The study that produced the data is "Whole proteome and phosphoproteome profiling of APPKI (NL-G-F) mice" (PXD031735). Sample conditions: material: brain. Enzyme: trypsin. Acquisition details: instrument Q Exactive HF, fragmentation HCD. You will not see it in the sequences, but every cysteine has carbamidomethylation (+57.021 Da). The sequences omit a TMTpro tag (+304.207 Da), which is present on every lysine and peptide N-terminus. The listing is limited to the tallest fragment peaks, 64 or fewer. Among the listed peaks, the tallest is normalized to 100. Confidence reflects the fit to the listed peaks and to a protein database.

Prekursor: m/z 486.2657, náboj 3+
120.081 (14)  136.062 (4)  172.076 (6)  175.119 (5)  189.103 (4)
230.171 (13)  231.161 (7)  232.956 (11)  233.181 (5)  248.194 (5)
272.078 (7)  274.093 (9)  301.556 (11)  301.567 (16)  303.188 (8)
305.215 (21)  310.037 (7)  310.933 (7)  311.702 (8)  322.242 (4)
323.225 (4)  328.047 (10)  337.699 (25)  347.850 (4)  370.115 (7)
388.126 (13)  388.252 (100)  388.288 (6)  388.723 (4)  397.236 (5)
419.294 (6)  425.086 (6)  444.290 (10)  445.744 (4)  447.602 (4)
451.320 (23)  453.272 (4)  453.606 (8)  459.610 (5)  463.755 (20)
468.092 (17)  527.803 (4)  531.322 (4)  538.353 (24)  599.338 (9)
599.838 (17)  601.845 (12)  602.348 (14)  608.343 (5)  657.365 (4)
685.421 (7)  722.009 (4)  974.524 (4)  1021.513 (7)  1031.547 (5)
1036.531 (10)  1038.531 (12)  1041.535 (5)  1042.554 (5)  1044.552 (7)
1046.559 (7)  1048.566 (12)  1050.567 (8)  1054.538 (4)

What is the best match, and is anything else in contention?
RSGS[+79.9663]FSK
Confidence: 95%

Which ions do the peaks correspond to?
120.08 → imm. F
231.16 → b1++
303.19 → b3++
305.22 → tag ion
337.70 → b4-H3PO4++
451.32 → y1+
453.61 → precursor-H3PO4+++
531.32 → b2-NH3+
538.35 → y2+
685.42 → y3+

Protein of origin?
Kinesin light chain (Klc1, A0A5F8MPZ2), residues 558 to 564.